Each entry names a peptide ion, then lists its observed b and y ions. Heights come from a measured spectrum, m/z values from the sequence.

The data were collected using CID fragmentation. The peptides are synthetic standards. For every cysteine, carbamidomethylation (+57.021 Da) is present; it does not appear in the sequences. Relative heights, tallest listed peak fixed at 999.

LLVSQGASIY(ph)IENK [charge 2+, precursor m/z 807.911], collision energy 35
(227.175, 20) = b2,
(261.156, 100) = y2,
(326.244, 130) = b3,
(390.198, 210) = y3,
(413.276, 70) = b4,
(473.718, 20) = y7^2,
(503.282, 270) = y4,
(509.236, 40) = y8^2,
(537.747, 40) = y9^2,
(541.334, 210) = b5,
(598.356, 50) = b6,
(601.776, 100) = y10^2,
(645.292, 360) = y11^2,
(669.393, 430) = b7,
(694.826, 729) = y12^2,
(746.312, 999) = y5,
(751.369, 350) = y13^2,
(756.425, 150) = b8,
(859.396, 300) = y6,
(869.509, 160) = b9,
(946.428, 919) = y7,
(1017.465, 310) = y8,
(1074.487, 919) = y9,
(1112.539, 200) = b10,
(1202.545, 50) = y10,
(1225.623, 210) = b11,
(1289.577, 599) = y11,
(1354.665, 220) = b12,
(1388.646, 110) = y12,
(1468.708, 170) = b13

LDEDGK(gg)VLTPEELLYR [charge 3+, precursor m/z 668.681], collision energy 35
(229.118, 50) = b2,
(338.182, 60) = y2,
(358.161, 20) = b3,
(451.266, 90) = y3,
(460.248, 999) = y7^2,
(473.188, 60) = b4,
(492.753, 60) = b8^2,
(510.772, 360) = y8^2,
(530.209, 10) = b5,
(543.277, 200) = b9^2,
(564.350, 70) = y4,
(567.314, 30) = y9^2,
(591.804, 10) = b10^2,
(616.848, 70) = y10^2,
(693.393, 90) = y5,
(720.846, 10) = b12^2,
(737.917, 30) = y11^2,
(766.428, 100) = y12^2,
(772.347, 90) = b6,
(777.388, 40) = b13^2,
(822.436, 50) = y6,
(823.941, 80) = y13^2,
(833.930, 30) = b14^2,
(871.416, 120) = b7,
(888.462, 240) = y14^2,
(915.462, 10) = b15^2,
(919.488, 490) = y7,
(945.976, 70) = y15^2,
(984.500, 120) = b8,
(1020.536, 130) = y8,
(1085.547, 220) = b9,
(1133.620, 20) = y9

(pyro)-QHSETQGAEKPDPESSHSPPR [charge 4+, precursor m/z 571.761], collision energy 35
(168.569, 20) = b3^2,
(175.119, 20) = y1,
(227.454, 40) = y6^3,
(249.098, 220) = b2,
(272.172, 20) = y2,
(283.614, 10) = b5^2,
(297.161, 80) = y5^2,
(331.830, 20) = y9^3,
(336.130, 100) = b3,
(340.677, 60) = y6^2,
(369.224, 240) = y3,
(370.172, 50) = y10^3,
(376.154, 30) = b7^2,
(384.193, 150) = y7^2,
(402.523, 30) = y11^3,
(411.672, 20) = b8^2,
(445.221, 50) = y12^3,
(448.715, 30) = y8^2,
(456.257, 320) = y4,
(465.173, 100) = b4,
(476.194, 10) = b9^2,
(488.236, 330) = y13^3,
(497.241, 999) = y9^2,
(506.555, 30) = b14^3,
(511.915, 30) = y14^3,
(530.922, 110) = y15^3,
(535.566, 20) = b15^3,
(540.241, 20) = b10^2,
(554.755, 70) = y10^2,
(564.576, 20) = b16^3,
(566.221, 160) = b5,
(588.768, 20) = b11^2,
(593.315, 70) = y5,
(603.281, 320) = y11^2,
(607.290, 320) = y17^3,
(610.263, 70) = b17^3,
(639.273, 170) = b18^3,
(646.281, 500) = b12^2,
(650.305, 120) = y18^3,
(667.328, 220) = y12^2,
(671.624, 10) = b19^3,
(679.315, 599) = y19^3,
(680.347, 440) = y6,
(694.279, 100) = b6,
(703.975, 20) = b20^3,
(731.850, 60) = y13^2,
(751.301, 80) = b7,
(759.329, 60) = b14^2,
(767.379, 100) = y7,
(795.879, 110) = y15^2,
(802.845, 20) = b15^2,
(822.338, 70) = b8,
(846.361, 20) = b16^2,
(859.908, 10) = y16^2,
(896.422, 10) = y8,
(910.432, 10) = y17^2,
(951.380, 140) = b9,
(993.475, 40) = y9,
(1079.475, 20) = b10,
(1291.555, 10) = b12

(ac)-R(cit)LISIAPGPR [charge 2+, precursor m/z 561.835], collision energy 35
(200.103, 130) = b1,
(272.172, 10) = y2,
(313.187, 230) = b2,
(313.697, 10) = b5^2,
(329.193, 30) = y3,
(397.742, 40) = b7^2,
(426.246, 979) = y4,
(462.287, 50) = y9^2,
(497.283, 460) = y5,
(513.303, 100) = b4,
(610.367, 110) = y6,
(626.387, 110) = b5,
(697.399, 999) = y7,
(794.477, 20) = b7,
(810.483, 360) = y8,
(851.499, 10) = b8,
(923.567, 360) = y9

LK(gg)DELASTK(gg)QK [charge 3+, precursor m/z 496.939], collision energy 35
(147.113, 90) = y1,
(259.158, 60) = y3^2,
(275.171, 190) = y2,
(300.653, 70) = b4^2,
(309.682, 140) = y4^2,
(353.198, 599) = y5^2,
(356.229, 140) = b2,
(357.195, 170) = b5^2,
(388.717, 390) = y6^2,
(392.714, 539) = b6^2,
(436.230, 599) = b7^2,
(445.259, 240) = y7^2,
(471.256, 909) = b3,
(486.753, 699) = b8^2,
(509.780, 270) = y8^2,
(517.309, 470) = y3,
(567.293, 160) = y9^2,
(600.299, 539) = b4,
(607.822, 849) = b9^2,
(618.357, 559) = y4,
(671.852, 410) = b10^2,
(688.362, 819) = y10^2,
(705.389, 999) = y5,
(713.383, 679) = b5,
(776.426, 160) = y6,
(784.420, 380) = b6,
(871.452, 110) = b7,
(972.500, 50) = b8,
(1214.638, 20) = b9

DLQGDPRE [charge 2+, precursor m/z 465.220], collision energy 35
(229.118, 250) = b2,
(258.624, 20) = y4^2,
(304.162, 40) = y2,
(351.164, 909) = y6^2,
(357.177, 340) = b3,
(391.693, 40) = b7^2,
(401.214, 709) = y3,
(407.706, 80) = y7^2,
(414.198, 100) = b4,
(516.241, 80) = y4,
(529.225, 350) = b5,
(573.263, 999) = y5,
(701.321, 290) = y6,
(782.379, 30) = b7

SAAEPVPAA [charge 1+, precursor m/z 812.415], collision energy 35
(258.145, 120) = y3,
(359.156, 60) = b4,
(454.266, 320) = y5,
(456.209, 20) = b5,
(555.277, 999) = b6,
(583.309, 40) = y6,
(652.330, 20) = b7,
(654.346, 30) = y7,
(723.367, 240) = b8

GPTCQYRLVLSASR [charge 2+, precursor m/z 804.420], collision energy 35
(256.129, 64) = b3,
(262.151, 161) = y2,
(333.188, 226) = y3,
(373.232, 97) = y7^2,
(416.160, 97) = b4,
(420.220, 483) = y4,
(432.195, 64) = b7^2,
(488.737, 129) = b8^2,
(533.304, 806) = y5,
(538.271, 97) = b9^2,
(544.218, 161) = b5,
(594.813, 64) = b10^2,
(596.844, 226) = y10^2,
(632.373, 516) = y6,
(638.329, 97) = b11^2,
(673.848, 226) = b12^2,
(676.859, 516) = y11^2,
(707.282, 161) = b6,
(717.364, 129) = b13^2,
(727.383, 226) = y12^2,
(745.457, 902) = y7,
(775.909, 451) = y13^2,
(863.383, 451) = b7,
(901.558, 32) = y8,
(976.467, 193) = b8,
(1064.621, 64) = y9,
(1075.535, 774) = b9,
(1188.619, 870) = b10,
(1275.651, 226) = b11,
(1346.688, 322) = b12,
(1352.710, 64) = y11,
(1433.721, 999) = b13

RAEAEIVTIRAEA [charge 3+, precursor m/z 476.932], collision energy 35
(290.135, 20) = y3,
(330.687, 100) = y6^2,
(335.680, 70) = b6^2,
(357.188, 10) = b3,
(380.222, 130) = y7^2,
(385.214, 380) = b7^2,
(428.225, 80) = b4,
(435.738, 290) = b8^2,
(436.764, 60) = y8^2,
(446.236, 90) = y4,
(492.280, 20) = b9^2,
(501.285, 10) = y9^2,
(557.268, 110) = b5,
(559.320, 150) = y5,
(570.330, 150) = b10^2,
(601.325, 20) = y11^2,
(605.849, 70) = b11^2,
(636.843, 20) = y12^2,
(660.367, 330) = y6,
(670.352, 999) = b6,
(759.436, 40) = y7,
(769.420, 60) = b7